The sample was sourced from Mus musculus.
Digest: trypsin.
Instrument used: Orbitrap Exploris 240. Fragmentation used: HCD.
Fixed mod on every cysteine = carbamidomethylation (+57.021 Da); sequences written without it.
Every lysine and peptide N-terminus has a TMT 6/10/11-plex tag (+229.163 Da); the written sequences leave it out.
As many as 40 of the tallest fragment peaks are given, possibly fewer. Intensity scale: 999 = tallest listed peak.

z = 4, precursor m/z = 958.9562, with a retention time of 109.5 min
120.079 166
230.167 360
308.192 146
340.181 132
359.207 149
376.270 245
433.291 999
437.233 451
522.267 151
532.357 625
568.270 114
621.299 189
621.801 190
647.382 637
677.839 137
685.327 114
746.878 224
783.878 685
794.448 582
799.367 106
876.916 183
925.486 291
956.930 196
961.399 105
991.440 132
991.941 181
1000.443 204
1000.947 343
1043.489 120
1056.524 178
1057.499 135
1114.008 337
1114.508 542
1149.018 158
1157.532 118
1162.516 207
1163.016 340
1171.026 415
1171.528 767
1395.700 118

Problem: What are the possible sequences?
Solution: EYYNQTGRIPDWCSLNNPPLEMMFDVGK
Probability correct: 0.99
Not ruled out: none

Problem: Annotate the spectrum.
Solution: 120.079 (imm(F)); 230.167 (tag ion); 308.192 (int(PPL)); 340.181 (int(PLE)); 359.207 (b1); 376.270 (y1); 433.291 (y2); 437.233 (int(PPLE)); 522.267 (b2); 532.357 (y3); 568.270 (int(PPLEM)); 621.299 (b8++); 621.801 (b8++ 13C); 647.382 (y4); 677.839 (b9++); 685.327 (b3); 746.878 (y11++); 783.878 (b11++); 794.448 (y5); 799.367 (b4); 876.916 (b12++); 925.486 (y6); 956.930 (b13++); 991.440 (b14-H2O++); 991.941 (b14-NH3++); 1000.443 (b14++); 1000.947 (b14++ 13C); 1056.524 (y7); 1114.008 (b16++); 1114.508 (b16++ 13C); 1162.516 (b17-NH3++); 1163.016 (b17-NH3++ 13C); 1171.026 (b17++); 1171.528 (b17++ 13C); 1395.700 (y10)

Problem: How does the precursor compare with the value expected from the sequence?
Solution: The error is -13.2 ppm relative to the theoretical m/z of 958.9689.

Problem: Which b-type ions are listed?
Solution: b1, b2, b3, b4, b8, b9, b11, b12, b13, b14, b16 and b17.

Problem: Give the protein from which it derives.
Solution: Actin-related protein 10 (Actr10, Q9QZB7), residues 376 to 403.